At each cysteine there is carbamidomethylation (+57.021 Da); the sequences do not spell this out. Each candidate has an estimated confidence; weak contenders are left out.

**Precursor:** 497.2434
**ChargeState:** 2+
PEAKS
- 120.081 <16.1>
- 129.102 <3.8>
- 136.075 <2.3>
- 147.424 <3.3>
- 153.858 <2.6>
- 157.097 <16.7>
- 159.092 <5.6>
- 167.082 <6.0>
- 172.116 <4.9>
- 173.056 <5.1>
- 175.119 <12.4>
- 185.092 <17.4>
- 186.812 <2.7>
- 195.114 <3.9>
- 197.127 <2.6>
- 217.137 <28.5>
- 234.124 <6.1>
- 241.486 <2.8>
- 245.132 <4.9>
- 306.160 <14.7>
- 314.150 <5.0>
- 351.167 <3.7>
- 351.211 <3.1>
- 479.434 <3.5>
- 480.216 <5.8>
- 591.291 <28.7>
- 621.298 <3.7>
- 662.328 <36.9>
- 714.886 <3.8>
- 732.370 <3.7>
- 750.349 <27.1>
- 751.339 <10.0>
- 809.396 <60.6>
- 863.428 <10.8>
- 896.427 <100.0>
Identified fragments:
y1 175.119
y4 591.291
y5 662.328
y6 809.396
y7 896.427
b2 185.092
b2-H2O 167.082
b3-H2O 314.150
a2 157.097
Imm-F 120.081
Imm-W 159.092
Best hit: PSFAWTER
Match confidence: firm, 99%
PTMs: none | Calculated monoisotopic mass: 992.4716 Da | Mass error: +0.7 ppm | Explained intensity: 65% | Cleavages seen: 5 of 7 | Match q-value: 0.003 | Neutral mass: 992.472 Da | Stretches of unproven order: W5-E7

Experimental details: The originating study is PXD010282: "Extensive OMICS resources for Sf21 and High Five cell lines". The study's record names Spodoptera frugiperda and Trichoplusia ni. Conditions of this sample: strain: High Five; material: cells; extract: tryptic peptides, high pH reversed-phase prefractionated; method: MaxQuant Andromeda peak list, HCD FTMS. Protease: trypsin. Peaks come from MaxQuant's processed lists, in which most multiply charged fragments are given as 1+.